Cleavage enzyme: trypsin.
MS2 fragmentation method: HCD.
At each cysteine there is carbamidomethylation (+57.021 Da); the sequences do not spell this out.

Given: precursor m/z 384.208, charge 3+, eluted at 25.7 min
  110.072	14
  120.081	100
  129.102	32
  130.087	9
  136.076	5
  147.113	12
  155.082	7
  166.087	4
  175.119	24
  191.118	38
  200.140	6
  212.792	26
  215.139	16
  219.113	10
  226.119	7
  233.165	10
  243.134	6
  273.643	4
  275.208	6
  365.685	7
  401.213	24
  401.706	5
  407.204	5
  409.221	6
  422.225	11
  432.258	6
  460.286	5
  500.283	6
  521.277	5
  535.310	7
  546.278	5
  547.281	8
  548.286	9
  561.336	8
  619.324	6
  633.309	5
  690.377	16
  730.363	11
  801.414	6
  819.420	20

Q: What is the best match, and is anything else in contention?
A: AFLEETNAKK (0.99)

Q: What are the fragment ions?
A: F immonium = 120.081 | a2 = 191.118 | y1-18 = 129.102 | y7-18^2+ = 401.213 | y7 = 819.420 | y6 = 690.377 | internal LE-28 = 215.139 | y1 = 147.113 | b2 = 219.113 | y1-17 = 130.087 | y5 = 561.336 | internal LE = 243.134 | y2 = 275.208 | y7-18 = 801.414 | internal AK = 200.140 | y4 = 460.286

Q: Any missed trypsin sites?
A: It contains 1, located after K9.

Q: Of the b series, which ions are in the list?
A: b2.

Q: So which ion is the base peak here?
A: You are looking at F immonium at m/z 120.081, which corresponds to the immonium ion of phenylalanine.